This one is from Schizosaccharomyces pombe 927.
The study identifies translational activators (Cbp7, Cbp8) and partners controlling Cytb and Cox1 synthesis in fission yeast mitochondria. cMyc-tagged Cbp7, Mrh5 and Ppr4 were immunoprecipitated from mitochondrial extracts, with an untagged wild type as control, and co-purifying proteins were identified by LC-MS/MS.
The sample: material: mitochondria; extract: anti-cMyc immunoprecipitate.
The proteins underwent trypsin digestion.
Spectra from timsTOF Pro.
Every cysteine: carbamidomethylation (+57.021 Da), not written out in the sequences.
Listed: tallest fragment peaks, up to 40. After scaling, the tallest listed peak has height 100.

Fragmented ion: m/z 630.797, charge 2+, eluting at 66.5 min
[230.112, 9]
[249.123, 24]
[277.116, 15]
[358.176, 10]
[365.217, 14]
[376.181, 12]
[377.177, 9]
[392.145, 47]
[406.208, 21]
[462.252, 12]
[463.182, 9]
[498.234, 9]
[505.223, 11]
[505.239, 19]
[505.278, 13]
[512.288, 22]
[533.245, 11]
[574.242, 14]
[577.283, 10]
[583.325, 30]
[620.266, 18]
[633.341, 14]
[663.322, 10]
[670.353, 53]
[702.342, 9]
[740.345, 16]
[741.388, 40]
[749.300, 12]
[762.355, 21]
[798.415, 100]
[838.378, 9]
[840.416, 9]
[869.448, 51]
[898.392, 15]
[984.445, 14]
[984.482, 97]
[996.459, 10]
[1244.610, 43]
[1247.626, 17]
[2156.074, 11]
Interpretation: FEDAGASAFAFK [99%]
Chemical formula: C59H81N13O18
Calculated monoisotopic mass: 1259.5823 Da
Share of listed intensity explained: 59%
Cleavages seen: 8 of 11
From protein: Calcium-transporting ATPase 2 (pmc1, Q9HDW7)
Location: 588-599
Neutral mass: 1259.579 Da
Peak identities: 230.112 [ASA internal], 249.123 [a2], 277.116 [b2], 365.217 [y3], 392.145 [b3], 463.182 [b4], 512.288 [y4], 583.325 [y5], 670.353 [y6], 741.388 [y7], 749.300 [b8], 798.415 [y8], 869.448 [y9], 984.482 [y10]